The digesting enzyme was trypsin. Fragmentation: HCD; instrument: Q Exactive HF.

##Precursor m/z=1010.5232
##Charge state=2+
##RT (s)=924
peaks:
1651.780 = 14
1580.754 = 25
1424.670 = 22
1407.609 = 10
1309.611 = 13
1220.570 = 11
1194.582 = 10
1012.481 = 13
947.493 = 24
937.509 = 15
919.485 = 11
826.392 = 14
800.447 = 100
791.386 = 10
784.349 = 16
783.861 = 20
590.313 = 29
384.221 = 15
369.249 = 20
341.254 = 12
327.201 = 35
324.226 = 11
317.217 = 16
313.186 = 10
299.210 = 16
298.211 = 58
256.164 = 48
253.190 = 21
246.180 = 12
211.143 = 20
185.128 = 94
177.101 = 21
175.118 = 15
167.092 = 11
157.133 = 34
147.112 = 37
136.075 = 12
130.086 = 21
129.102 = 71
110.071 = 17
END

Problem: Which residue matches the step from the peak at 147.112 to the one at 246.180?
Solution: The gap amounts to 99.068; the matching residue is valine (V) at residue mass 99.068.

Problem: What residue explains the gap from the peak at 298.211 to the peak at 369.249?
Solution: The interval measures 71.038 and matches alanine (A), residue mass 71.037.

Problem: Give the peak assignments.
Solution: H immonium (110.071) | y1-H2O (129.102) | y1-NH3 (130.086) | y1 (147.112) | a2 (157.133) | b2 (185.128) | internal-PI (211.143) | y2 (246.180) | internal-ALA (256.164) | b3 (298.211) | internal-LAAG (313.186) | y3 (317.217) | internal-ALAA (327.201) | a4 (341.254) | b4 (369.249) | y6 (590.313) | y8 (800.447) | y16(2+) (826.392) | y9-H2O (919.485) | y9 (937.509) | b12 (1220.570) | y13 (1424.670) | y15 (1580.754) | y16 (1651.780)

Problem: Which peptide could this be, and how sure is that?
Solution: LALAAGVDDEQHPIGTDAVK (0.99)

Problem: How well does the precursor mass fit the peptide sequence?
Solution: Using the theoretical m/z of 1010.5209, one obtains an error of +2.3 ppm.

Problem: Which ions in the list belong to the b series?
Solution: b2, b3, b4 and b12.

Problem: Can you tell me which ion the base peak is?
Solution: The ion observed at m/z 800.447 is y8. It represents the last 8 residues (PIGTDAVK), charge 1+.